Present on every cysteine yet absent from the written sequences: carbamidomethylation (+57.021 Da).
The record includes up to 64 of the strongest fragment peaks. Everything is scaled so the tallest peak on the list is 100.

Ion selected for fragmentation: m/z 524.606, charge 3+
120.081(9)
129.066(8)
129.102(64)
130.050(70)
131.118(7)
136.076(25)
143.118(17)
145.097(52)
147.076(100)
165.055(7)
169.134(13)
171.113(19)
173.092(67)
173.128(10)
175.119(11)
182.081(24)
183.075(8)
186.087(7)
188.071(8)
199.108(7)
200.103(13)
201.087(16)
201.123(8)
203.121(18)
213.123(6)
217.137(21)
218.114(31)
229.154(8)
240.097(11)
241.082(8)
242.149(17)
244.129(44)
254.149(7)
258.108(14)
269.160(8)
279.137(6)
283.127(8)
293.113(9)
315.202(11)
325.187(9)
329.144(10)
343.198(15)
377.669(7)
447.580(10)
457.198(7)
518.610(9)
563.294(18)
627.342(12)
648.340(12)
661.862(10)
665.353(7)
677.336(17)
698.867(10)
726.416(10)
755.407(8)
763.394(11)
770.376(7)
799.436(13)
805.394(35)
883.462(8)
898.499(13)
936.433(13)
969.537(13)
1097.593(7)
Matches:
1) TAAVEAKQVAQQEAQ	firm, 99%
Modified residues: none; Backbone bonds with an ion: 9 of 14; Specificity: one end was not made by the enzyme; Stretches of unproven order: T1-A2, E5-Q8, Q12-E13
Fragment assignments:
120.081(9) unassigned
129.066(8) y(1)-H2O
129.102(64) unassigned
130.050(70) y(1)-NH3
131.118(7) unassigned
136.076(25) unassigned
143.118(17) internal AV-CO
145.097(52) a(2)
147.076(100) y(1)
165.055(7) unassigned
169.134(13) unassigned
171.113(19) internal AV
173.092(67) b(2)
173.128(10) unassigned
175.119(11) unassigned
182.081(24) unassigned
183.075(8) unassigned
186.087(7) unassigned
188.071(8) unassigned
199.108(7) unassigned
200.103(13) y(2)-H2O
201.087(16) y(2)-NH3
201.123(8) unassigned
203.121(18) unassigned
213.123(6) unassigned
217.137(21) unassigned
218.114(31) y(2)
229.154(8) unassigned
240.097(11) internal QE-H2O
241.082(8) unassigned
242.149(17) internal AAV
244.129(44) b(3)
254.149(7) unassigned
258.108(14) internal QE
269.160(8) unassigned
279.137(6) unassigned
283.127(8) unassigned
293.113(9) unassigned
315.202(11) a(4)
325.187(9) b(4)-H2O
329.144(10) y(3)-H2O
343.198(15) b(4)
377.669(7) unassigned
447.580(10) unassigned
457.198(7) unassigned
518.610(9) unassigned
563.294(18) unassigned
627.342(12) unassigned
648.340(12) unassigned
661.862(10) unassigned
665.353(7) unassigned
677.336(17) unassigned
698.867(10) unassigned
726.416(10) unassigned
755.407(8) unassigned
763.394(11) unassigned
770.376(7) unassigned
799.436(13) b(8)
805.394(35) unassigned
883.462(8) unassigned
898.499(13) b(9)
936.433(13) unassigned
969.537(13) b(10)
1097.593(7) b(11)

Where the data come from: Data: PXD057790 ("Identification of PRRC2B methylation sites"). Species sampled: Homo sapiens. Experimental condition: strain: HEK 293T; extract: chymotrypsin digest. Digest: chymotrypsin. How were the spectra acquired? On Q Exactive, using HCD.